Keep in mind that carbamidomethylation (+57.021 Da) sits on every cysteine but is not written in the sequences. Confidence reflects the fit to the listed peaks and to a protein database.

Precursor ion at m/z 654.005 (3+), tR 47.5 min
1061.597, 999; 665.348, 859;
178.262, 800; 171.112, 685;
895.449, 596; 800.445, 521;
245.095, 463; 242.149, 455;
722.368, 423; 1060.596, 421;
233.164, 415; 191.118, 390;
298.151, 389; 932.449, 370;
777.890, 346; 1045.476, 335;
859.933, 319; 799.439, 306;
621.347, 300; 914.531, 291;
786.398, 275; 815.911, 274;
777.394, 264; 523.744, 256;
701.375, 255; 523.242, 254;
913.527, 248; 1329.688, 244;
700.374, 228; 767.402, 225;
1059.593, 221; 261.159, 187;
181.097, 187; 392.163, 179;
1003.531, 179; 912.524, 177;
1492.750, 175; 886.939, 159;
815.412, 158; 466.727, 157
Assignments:
298.151	y3
767.402	y7
1003.531	y9
1329.688	y12
665.348	y12^2
722.368	y13^2
786.398	y14^2
859.933	y15^2
895.449	y16^2
171.112	b2
242.149	b3
777.394	y14-H2O^2
777.890	y14-NH3^2
886.939	y16-NH3^2
Sequence: AVAFQNPQTHVIENLHAA
Estimated probability: 0.90
Formula: C87H134N26O26; Monoisotopic mass: 1958.9963 Da; Share of listed intensity explained: 39%; Protein: Cytochrome b-c1 complex subunit 2, mitochondrial (UQCRC2, A0A096NHA5); Location: 163-180; Measured neutral mass: 1958.993 Da; Residues whose order the peaks leave open: A1-V2, P7-T9, H10-V11, I12-L15, H16-A18

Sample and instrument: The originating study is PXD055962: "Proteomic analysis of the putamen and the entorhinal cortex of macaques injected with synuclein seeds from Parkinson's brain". The sample: organism: Papio (baboon). Proteolysis: trypsin. Fragment spectra were generated by HCD and measured on Orbitrap Fusion Lumos.